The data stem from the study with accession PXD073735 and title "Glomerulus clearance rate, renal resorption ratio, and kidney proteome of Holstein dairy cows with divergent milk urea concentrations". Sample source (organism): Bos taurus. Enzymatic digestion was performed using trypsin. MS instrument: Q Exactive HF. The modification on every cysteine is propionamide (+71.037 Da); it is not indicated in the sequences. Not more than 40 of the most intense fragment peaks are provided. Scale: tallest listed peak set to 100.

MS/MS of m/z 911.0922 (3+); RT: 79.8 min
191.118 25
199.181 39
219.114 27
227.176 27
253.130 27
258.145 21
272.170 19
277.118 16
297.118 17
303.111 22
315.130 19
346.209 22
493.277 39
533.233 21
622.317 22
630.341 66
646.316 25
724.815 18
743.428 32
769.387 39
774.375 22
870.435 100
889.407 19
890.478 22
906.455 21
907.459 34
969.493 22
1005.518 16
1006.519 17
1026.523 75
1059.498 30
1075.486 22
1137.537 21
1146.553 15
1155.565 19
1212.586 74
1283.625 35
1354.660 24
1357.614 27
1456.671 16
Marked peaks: 346.209 is y3 +AQK; 493.277 is y4 +F; 622.317 is y5 +E; 769.387 is y6 +F; 870.435 is y7 +T; 969.493 is y8 +V; 1026.523 is y9 +G; 1155.565 is y10 +E; 1212.586 is y11 +G; 1283.625 is y12 +A; 1354.660 is y13 +A; 219.114 is b2 +AF; 533.233 is b5 +EGQ; 646.316 is b6 +L; 774.375 is b7 +Q; 889.407 is b8 +D; 1075.486 is b9 +W; 258.145 is y2-NH3; 191.118 is a2; 277.118 is int FE; 297.118 is int EGQ-H2O; 303.111 is int CQ; 315.130 is int EGQ
Top hit: AFEGQLQDWCQAAGEGVTFEFAQK (prob. 90%)
Modified residues: only the fixed ones
Chemical formula: C122H175N31O39S
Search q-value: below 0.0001
Protein: N-acyl-aliphatic-L-amino acid amidohydrolase (ACY1, F1MR63)
Position in protein: 302-325
Taxon: Bos taurus
Neutral mass: 2730.255 Da